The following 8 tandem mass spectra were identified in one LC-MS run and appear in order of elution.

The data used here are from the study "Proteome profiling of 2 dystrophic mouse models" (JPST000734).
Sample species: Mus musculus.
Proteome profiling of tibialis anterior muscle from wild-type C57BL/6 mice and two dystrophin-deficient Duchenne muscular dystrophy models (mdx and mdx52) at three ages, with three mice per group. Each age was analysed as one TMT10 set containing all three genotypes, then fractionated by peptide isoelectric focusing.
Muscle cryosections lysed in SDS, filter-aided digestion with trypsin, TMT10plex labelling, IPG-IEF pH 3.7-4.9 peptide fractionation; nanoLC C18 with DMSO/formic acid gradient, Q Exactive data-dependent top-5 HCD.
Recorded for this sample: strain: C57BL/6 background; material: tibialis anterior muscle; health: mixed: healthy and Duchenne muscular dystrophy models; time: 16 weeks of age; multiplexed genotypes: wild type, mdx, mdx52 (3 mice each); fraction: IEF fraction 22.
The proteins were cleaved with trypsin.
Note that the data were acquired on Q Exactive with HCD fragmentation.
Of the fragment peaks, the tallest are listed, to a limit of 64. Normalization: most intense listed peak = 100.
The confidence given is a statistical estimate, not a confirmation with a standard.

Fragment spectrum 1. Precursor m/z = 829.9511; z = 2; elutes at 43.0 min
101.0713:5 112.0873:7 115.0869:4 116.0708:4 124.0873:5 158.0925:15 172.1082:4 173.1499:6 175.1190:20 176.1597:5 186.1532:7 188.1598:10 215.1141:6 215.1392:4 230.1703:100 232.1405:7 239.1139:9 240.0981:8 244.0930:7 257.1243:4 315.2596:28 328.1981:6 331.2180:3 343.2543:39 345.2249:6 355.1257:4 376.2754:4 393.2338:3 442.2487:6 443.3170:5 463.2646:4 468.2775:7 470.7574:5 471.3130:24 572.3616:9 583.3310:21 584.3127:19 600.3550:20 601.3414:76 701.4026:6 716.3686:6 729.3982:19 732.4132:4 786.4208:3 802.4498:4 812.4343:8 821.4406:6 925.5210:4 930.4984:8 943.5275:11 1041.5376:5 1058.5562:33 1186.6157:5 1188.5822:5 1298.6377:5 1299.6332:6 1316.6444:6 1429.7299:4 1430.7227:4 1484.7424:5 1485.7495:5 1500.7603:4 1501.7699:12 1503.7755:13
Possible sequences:
1) (tmt)-LQEETLDQQLGR (0.99)
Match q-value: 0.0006
Stretches of unproven order: T5-L6
Labelled peaks:
101.0713 5 Q immonium
112.0873 7 R-17 immonium
115.0869 4 n/a
116.0708 4 n/a
124.0873 5 n/a
158.0925 15 y1-17
172.1082 4 n/a
173.1499 6 n/a
175.1190 20 y1
176.1597 5 n/a
186.1532 7 n/a
188.1598 10 n/a
215.1141 6 y2-17
215.1392 4 int. TL
230.1703 100 cleaved tag
232.1405 7 y2
239.1139 9 n/a
240.0981 8 n/a
244.0930 7 int. DQ
257.1243 4 int. QQ
315.2596 28 a1
328.1981 6 y3-17
331.2180 3 n/a
343.2543 39 b1
345.2249 6 y3
355.1257 4 n/a
376.2754 4 n/a
393.2338 3 n/a
442.2487 6 n/a
443.3170 5 a2
463.2646 4 n/a
468.2775 7 n/a
470.7574 5 n/a
471.3130 24 b2
572.3616 9 a3
583.3310 21 b3-17
584.3127 19 y5-17
600.3550 20 b3
601.3414 76 y5
701.4026 6 a4
716.3686 6 y6
729.3982 19 b4
732.4132 4 n/a
786.4208 3 n/a
802.4498 4 n/a
812.4343 8 b5-18
821.4406 6 precursor-17^2
925.5210 4 b6-18
930.4984 8 y8
943.5275 11 b6
1041.5376 5 b7-17
1058.5562 33 b7
1186.6157 5 b8
1188.5822 5 y10
1298.6377 5 y11-18
1299.6332 6 y11-18 isotope
1316.6444 6 y11
1429.7299 4 n/a
1430.7227 4 n/a
1484.7424 5 n/a
1485.7495 5 n/a
1500.7603 4 n/a
1501.7699 12 n/a
1503.7755 13 n/a

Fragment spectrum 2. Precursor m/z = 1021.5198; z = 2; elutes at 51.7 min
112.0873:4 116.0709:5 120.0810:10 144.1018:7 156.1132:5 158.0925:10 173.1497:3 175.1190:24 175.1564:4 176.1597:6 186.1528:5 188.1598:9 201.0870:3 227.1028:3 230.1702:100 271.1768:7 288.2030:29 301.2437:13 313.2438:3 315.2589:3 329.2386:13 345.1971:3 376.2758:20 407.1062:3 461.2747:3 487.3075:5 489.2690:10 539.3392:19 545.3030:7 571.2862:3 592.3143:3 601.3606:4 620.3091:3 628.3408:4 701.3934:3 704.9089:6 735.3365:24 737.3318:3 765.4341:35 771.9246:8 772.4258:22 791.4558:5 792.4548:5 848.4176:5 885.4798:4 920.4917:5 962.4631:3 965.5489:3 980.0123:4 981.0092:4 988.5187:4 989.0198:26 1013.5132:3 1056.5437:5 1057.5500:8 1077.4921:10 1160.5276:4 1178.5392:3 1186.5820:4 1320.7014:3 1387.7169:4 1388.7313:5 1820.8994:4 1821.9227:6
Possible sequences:
1) (tmt)-VC(cam)MDLNDTVPEYK(tmt) (0.99)
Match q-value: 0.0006
Stretches of unproven order: P10-E11
Labelled peaks:
112.0873 4 n/a
116.0709 5 n/a
120.0810 10 n/a
144.1018 7 n/a
156.1132 5 n/a
158.0925 10 n/a
173.1497 3 n/a
175.1190 24 n/a
175.1564 4 n/a
176.1597 6 n/a
186.1528 5 n/a
188.1598 9 n/a
201.0870 3 n/a
227.1028 3 n/a
230.1702 100 cleaved tag
271.1768 7 n/a
288.2030 29 n/a
301.2437 13 a1
313.2438 3 n/a
315.2589 3 n/a
329.2386 13 b1
345.1971 3 n/a
376.2758 20 y1
407.1062 3 int. C(cam)MD
461.2747 3 a2
487.3075 5 n/a
489.2690 10 b2
539.3392 19 y2
545.3030 7 n/a
571.2862 3 n/a
592.3143 3 a3
601.3606 4 n/a
620.3091 3 b3
628.3408 4 n/a
701.3934 3 n/a
704.9089 6 n/a
735.3365 24 b4
737.3318 3 n/a
765.4341 35 y4
771.9246 8 n/a
772.4258 22 n/a
791.4558 5 n/a
792.4548 5 n/a
848.4176 5 b5
885.4798 4 n/a
920.4917 5 n/a
962.4631 3 b6
965.5489 3 y6
980.0123 4 n/a
981.0092 4 n/a
988.5187 4 n/a
989.0198 26 n/a
1013.5132 3 n/a
1056.5437 5 n/a
1057.5500 8 n/a
1077.4921 10 b7
1160.5276 4 b8-18
1178.5392 3 b8
1186.5820 4 n/a
1320.7014 3 n/a
1387.7169 4 n/a
1388.7313 5 n/a
1820.8994 4 n/a
1821.9227 6 n/a

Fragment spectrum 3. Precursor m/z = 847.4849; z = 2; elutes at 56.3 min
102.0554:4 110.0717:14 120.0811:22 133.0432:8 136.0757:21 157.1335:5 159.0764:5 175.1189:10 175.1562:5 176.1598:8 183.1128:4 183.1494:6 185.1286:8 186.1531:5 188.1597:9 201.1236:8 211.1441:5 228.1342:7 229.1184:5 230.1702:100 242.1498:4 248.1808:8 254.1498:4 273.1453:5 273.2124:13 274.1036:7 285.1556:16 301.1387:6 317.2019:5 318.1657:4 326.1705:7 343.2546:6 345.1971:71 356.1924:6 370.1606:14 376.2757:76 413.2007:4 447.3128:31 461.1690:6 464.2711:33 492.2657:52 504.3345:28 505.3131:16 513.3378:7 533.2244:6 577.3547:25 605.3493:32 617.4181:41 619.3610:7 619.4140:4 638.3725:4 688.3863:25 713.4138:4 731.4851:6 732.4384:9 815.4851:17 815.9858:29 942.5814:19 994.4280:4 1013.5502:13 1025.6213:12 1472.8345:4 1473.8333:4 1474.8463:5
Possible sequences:
1) (tmt)-DFIM(ox)PLDLGAK(tmt) (0.99)
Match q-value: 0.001
Stretches of unproven order: P5-L6
Labelled peaks:
102.0554 4 n/a
110.0717 14 n/a
120.0811 22 F immonium
133.0432 8 n/a
136.0757 21 n/a
157.1335 5 n/a
159.0764 5 n/a
175.1189 10 n/a
175.1562 5 n/a
176.1598 8 n/a
183.1128 4 n/a
183.1494 6 int. PL-28
185.1286 8 n/a
186.1531 5 n/a
188.1597 9 n/a
201.1236 8 int. LD-28
211.1441 5 int. PL
228.1342 7 n/a
229.1184 5 int. LD
230.1702 100 cleaved tag
242.1498 4 int. LGA
248.1808 8 n/a
254.1498 4 n/a
273.1453 5 n/a
273.2124 13 n/a
274.1036 7 n/a
285.1556 16 n/a
301.1387 6 n/a
317.2019 5 a1
318.1657 4 n/a
326.1705 7 int. PLD
343.2546 6 n/a
345.1971 71 b1
356.1924 6 n/a
370.1606 14 n/a
376.2757 76 y1
413.2007 4 n/a
447.3128 31 y2
461.1690 6 n/a
464.2711 33 a2
492.2657 52 b2
504.3345 28 y3
505.3131 16 n/a
513.3378 7 n/a
533.2244 6 n/a
577.3547 25 a3
605.3493 32 b3
617.4181 41 y4
619.3610 7 n/a
619.4140 4 n/a
638.3725 4 n/a
688.3863 25 b4-64
713.4138 4 n/a
731.4851 6 n/a
732.4384 9 y5
815.4851 17 precursor-64^2
815.9858 29 precursor-64^2 isotope
942.5814 19 y7
994.4280 4 n/a
1013.5502 13 b7-64
1025.6213 12 y8-64
1472.8345 4 n/a
1473.8333 4 n/a
1474.8463 5 n/a

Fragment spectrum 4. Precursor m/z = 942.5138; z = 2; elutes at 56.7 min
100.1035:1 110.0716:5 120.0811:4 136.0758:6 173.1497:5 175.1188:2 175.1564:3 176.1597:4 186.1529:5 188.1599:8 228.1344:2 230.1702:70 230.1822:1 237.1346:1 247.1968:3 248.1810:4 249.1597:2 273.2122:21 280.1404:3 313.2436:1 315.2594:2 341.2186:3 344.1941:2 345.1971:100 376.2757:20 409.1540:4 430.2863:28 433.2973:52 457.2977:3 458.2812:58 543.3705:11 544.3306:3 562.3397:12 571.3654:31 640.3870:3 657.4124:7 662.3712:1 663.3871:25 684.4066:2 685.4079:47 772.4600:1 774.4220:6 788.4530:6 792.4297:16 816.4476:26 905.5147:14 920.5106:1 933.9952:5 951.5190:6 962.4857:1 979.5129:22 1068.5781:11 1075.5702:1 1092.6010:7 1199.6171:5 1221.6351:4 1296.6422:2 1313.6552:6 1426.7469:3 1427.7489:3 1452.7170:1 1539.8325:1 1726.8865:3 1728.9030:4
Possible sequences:
1) (tmt)-DLLNMYIETEGK(tmt) (0.99)
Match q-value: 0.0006
Stretches of unproven order: none
Labelled peaks:
100.1035 1 n/a
110.0716 5 n/a
120.0811 4 n/a
136.0758 6 Y immonium
173.1497 5 n/a
175.1188 2 n/a
175.1564 3 n/a
176.1597 4 n/a
186.1529 5 n/a
188.1599 8 n/a
228.1344 2 int. LN
230.1702 70 cleaved tag
230.1822 1 n/a
237.1346 1 n/a
247.1968 3 n/a
248.1810 4 n/a
249.1597 2 n/a
273.2122 21 n/a
280.1404 3 n/a
313.2436 1 n/a
315.2594 2 n/a
341.2186 3 int. LLN
344.1941 2 n/a
345.1971 100 b1
376.2757 20 y1
409.1540 4 int. NMY
430.2863 28 a2
433.2973 52 y2
457.2977 3 n/a
458.2812 58 b2
543.3705 11 a3
544.3306 3 y3-18
562.3397 12 y3
571.3654 31 b3
640.3870 3 n/a
657.4124 7 a4
662.3712 1 n/a
663.3871 25 y4
684.4066 2 n/a
685.4079 47 b4
772.4600 1 n/a
774.4220 6 y5-18
788.4530 6 a5
792.4297 16 y5
816.4476 26 b5
905.5147 14 y6
920.5106 1 n/a
933.9952 5 precursor-17^2
951.5190 6 a6
962.4857 1 b6-17
979.5129 22 b6
1068.5781 11 y7
1075.5702 1 b7-17
1092.6010 7 b7
1199.6171 5 y8
1221.6351 4 b8
1296.6422 2 y9-17
1313.6552 6 y9
1426.7469 3 y10
1427.7489 3 y10 isotope
1452.7170 1 n/a
1539.8325 1 y11
1726.8865 3 n/a
1728.9030 4 n/a

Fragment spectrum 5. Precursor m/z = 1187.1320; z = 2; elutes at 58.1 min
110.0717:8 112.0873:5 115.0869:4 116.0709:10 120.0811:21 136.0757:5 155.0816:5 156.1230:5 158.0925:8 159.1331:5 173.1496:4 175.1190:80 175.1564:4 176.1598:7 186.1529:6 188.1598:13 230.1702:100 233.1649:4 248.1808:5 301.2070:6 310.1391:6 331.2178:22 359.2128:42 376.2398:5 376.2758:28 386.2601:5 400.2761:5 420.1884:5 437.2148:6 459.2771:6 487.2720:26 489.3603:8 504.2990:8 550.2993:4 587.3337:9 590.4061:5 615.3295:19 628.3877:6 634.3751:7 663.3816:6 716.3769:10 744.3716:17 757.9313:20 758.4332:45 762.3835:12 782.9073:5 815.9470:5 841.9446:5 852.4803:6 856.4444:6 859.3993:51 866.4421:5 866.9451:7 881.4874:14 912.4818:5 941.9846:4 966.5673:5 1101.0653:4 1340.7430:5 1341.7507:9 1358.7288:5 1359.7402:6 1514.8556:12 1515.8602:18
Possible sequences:
1) (tmt)-EQQEDFK(tmt)EAFLLFDR (0.99)
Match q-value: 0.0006
Stretches of unproven order: F6-E8, A9-F10, F13-D14
Labelled peaks:
110.0717 8 n/a
112.0873 5 R-17 immonium
115.0869 4 n/a
116.0709 10 n/a
120.0811 21 F immonium
136.0757 5 n/a
155.0816 5 n/a
156.1230 5 n/a
158.0925 8 y1-17
159.1331 5 n/a
173.1496 4 n/a
175.1190 80 y1
175.1564 4 n/a
176.1598 7 n/a
186.1529 6 n/a
188.1598 13 n/a
230.1702 100 cleaved tag
233.1649 4 n/a
248.1808 5 n/a
301.2070 6 n/a
310.1391 6 n/a
331.2178 22 a1
359.2128 42 b1
376.2398 5 n/a
376.2758 28 n/a
386.2601 5 n/a
400.2761 5 n/a
420.1884 5 y3-17
437.2148 6 y3
459.2771 6 a2
487.2720 26 b2
489.3603 8 n/a
504.2990 8 n/a
550.2993 4 y4
587.3337 9 a3
590.4061 5 n/a
615.3295 19 b3
628.3877 6 n/a
634.3751 7 int. FK(tmt)E
663.3816 6 y5
716.3769 10 a4
744.3716 17 b4
757.9313 20 y10^2
758.4332 45 n/a
762.3835 12 n/a
782.9073 5 n/a
815.9470 5 n/a
841.9446 5 n/a
852.4803 6 n/a
856.4444 6 n/a
859.3993 51 b5
866.4421 5 n/a
866.9451 7 n/a
881.4874 14 y7
912.4818 5 b11^2
941.9846 4 n/a
966.5673 5 n/a
1101.0653 4 n/a
1340.7430 5 n/a
1341.7507 9 n/a
1358.7288 5 n/a
1359.7402 6 n/a
1514.8556 12 y10
1515.8602 18 y10 isotope

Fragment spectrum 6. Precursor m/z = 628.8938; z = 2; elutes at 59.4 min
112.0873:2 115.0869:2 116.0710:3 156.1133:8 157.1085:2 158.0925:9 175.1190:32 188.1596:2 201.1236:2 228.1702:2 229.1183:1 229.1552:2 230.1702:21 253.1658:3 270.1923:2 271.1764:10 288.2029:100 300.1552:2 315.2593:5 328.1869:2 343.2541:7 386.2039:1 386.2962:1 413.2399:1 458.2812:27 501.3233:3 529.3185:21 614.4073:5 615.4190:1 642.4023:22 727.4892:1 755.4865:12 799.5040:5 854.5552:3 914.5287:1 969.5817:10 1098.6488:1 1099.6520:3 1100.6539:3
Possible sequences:
1) (tmt)-LDAILVDLR (0.99)
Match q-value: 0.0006
Stretches of unproven order: none
Labelled peaks:
112.0873 2 R-17 immonium
115.0869 2 n/a
116.0710 3 n/a
156.1133 8 n/a
157.1085 2 y1-18
158.0925 9 y1-17
175.1190 32 y1
188.1596 2 n/a
201.1236 2 int. DL-28
228.1702 2 n/a
229.1183 1 int. DL
229.1552 2 n/a
230.1702 21 cleaved tag
253.1658 3 n/a
270.1923 2 y2-18
271.1764 10 y2-17
288.2029 100 y2
300.1552 2 int. DAI
315.2593 5 a1
328.1869 2 int. LVD
343.2541 7 b1
386.2039 1 y3-17
386.2962 1 n/a
413.2399 1 int. DAIL
458.2812 27 b2
501.3233 3 a3
529.3185 21 b3
614.4073 5 a4
615.4190 1 n/a
642.4023 22 b4
727.4892 1 a5
755.4865 12 b5
799.5040 5 y7
854.5552 3 b6
914.5287 1 y8
969.5817 10 b7
1098.6488 1 n/a
1099.6520 3 n/a
1100.6539 3 n/a

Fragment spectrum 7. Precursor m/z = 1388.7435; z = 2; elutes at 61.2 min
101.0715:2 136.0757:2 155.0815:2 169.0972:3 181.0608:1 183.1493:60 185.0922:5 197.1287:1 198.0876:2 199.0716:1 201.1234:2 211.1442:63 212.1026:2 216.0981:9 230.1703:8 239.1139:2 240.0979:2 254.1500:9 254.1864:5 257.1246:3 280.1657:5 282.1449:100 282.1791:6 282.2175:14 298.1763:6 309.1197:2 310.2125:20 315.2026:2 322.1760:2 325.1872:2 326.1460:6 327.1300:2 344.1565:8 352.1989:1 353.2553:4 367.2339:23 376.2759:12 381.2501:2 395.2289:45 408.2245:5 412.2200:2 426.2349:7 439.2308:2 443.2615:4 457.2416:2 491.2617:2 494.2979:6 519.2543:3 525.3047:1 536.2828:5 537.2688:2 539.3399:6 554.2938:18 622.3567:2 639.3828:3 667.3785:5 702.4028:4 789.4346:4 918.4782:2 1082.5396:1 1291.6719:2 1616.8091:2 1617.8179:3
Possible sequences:
1) (ac)-AAPLVPLSQQIPGGNPLYESYYK(tmt) (0.99)
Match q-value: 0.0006
Stretches of unproven order: A1-A2, P6-I11, P12-N15, P16-Y18
Labelled peaks:
101.0715 2 Q immonium
136.0757 2 Y immonium
155.0815 2 n/a
169.0972 3 n/a
181.0608 1 n/a
183.1493 60 n/a
185.0922 5 b2
197.1287 1 n/a
198.0876 2 n/a
199.0716 1 n/a
201.1234 2 n/a
211.1442 63 n/a
212.1026 2 int. PGG
216.0981 9 n/a
230.1703 8 cleaved tag
239.1139 2 n/a
240.0979 2 n/a
254.1500 9 a3
254.1864 5 n/a
257.1246 3 n/a
280.1657 5 int. PLS-18
282.1449 100 b3
282.1791 6 int. APL
282.2175 14 n/a
298.1763 6 int. PLS
309.1197 2 n/a
310.2125 20 int. PLV
315.2026 2 n/a
322.1760 2 n/a
325.1872 2 int. NPL
326.1460 6 int. PGGN
327.1300 2 n/a
344.1565 8 int. SQQ
352.1989 1 n/a
353.2553 4 n/a
367.2339 23 a4
376.2759 12 y1
381.2501 2 int. APLV
395.2289 45 b4
408.2245 5 n/a
412.2200 2 n/a
426.2349 7 int. PLSQ
439.2308 2 n/a
443.2615 4 n/a
457.2416 2 int. LSQQ
491.2617 2 n/a
494.2979 6 b5
519.2543 3 n/a
525.3047 1 n/a
536.2828 5 int. PGGNPL
537.2688 2 n/a
539.3399 6 y2
554.2938 18 int. PLSQQ
622.3567 2 n/a
639.3828 3 n/a
667.3785 5 int. PLSQQI
702.4028 4 y3
789.4346 4 y4
918.4782 2 y5
1082.5396 1 n/a
1291.6719 2 y8
1616.8091 2 y12
1617.8179 3 y12 isotope

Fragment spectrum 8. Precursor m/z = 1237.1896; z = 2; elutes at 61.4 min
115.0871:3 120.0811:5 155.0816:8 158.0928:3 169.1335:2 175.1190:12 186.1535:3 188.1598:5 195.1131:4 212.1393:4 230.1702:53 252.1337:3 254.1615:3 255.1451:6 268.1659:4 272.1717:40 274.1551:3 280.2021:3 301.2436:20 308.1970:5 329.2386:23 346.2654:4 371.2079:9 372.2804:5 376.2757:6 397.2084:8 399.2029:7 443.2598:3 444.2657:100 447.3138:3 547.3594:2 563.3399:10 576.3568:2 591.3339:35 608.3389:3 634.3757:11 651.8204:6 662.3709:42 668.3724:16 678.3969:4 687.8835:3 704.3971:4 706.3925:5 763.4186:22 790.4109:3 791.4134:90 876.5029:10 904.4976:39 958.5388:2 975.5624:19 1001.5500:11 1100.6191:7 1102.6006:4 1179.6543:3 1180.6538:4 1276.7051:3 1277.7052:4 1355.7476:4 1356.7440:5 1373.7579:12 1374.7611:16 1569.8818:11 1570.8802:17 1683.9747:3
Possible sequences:
1) (tmt)-VDFAELPVPPGFPPIPGLEPR (0.99)
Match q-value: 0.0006
Stretches of unproven order: G11-F12, P13-I15, P16-E19
Labelled peaks:
115.0871 3 n/a
120.0811 5 F immonium
155.0816 8 int. PG
158.0928 3 y1-17
169.1335 2 n/a
175.1190 12 y1
186.1535 3 n/a
188.1598 5 n/a
195.1131 4 int. PP
212.1393 4 n/a
230.1702 53 cleaved tag
252.1337 3 int. PPG
254.1615 3 y2-18
255.1451 6 y2-17
268.1659 4 int. IPG
272.1717 40 y2
274.1551 3 n/a
280.2021 3 n/a
301.2436 20 a1
308.1970 5 int. PPI
329.2386 23 b1
346.2654 4 n/a
371.2079 9 n/a
372.2804 5 n/a
376.2757 6 n/a
397.2084 8 int. PGLE
399.2029 7 int. PPGF
443.2598 3 n/a
444.2657 100 b2
447.3138 3 n/a
547.3594 2 n/a
563.3399 10 a3
576.3568 2 n/a
591.3339 35 b3
608.3389 3 n/a
634.3757 11 a4
651.8204 6 n/a
662.3709 42 b4
668.3724 16 y6
678.3969 4 n/a
687.8835 3 n/a
704.3971 4 n/a
706.3925 5 n/a
763.4186 22 a5
790.4109 3 n/a
791.4134 90 b5
876.5029 10 a6
904.4976 39 b6
958.5388 2 y9-17
975.5624 19 y9
1001.5500 11 b7
1100.6191 7 b8
1102.6006 4 n/a
1179.6543 3 y11
1180.6538 4 y11 isotope
1276.7051 3 y12
1277.7052 4 y12 isotope
1355.7476 4 y13-18
1356.7440 5 y13-18 isotope
1373.7579 12 y13
1374.7611 16 y13 isotope
1569.8818 11 y15
1570.8802 17 y15 isotope
1683.9747 3 n/a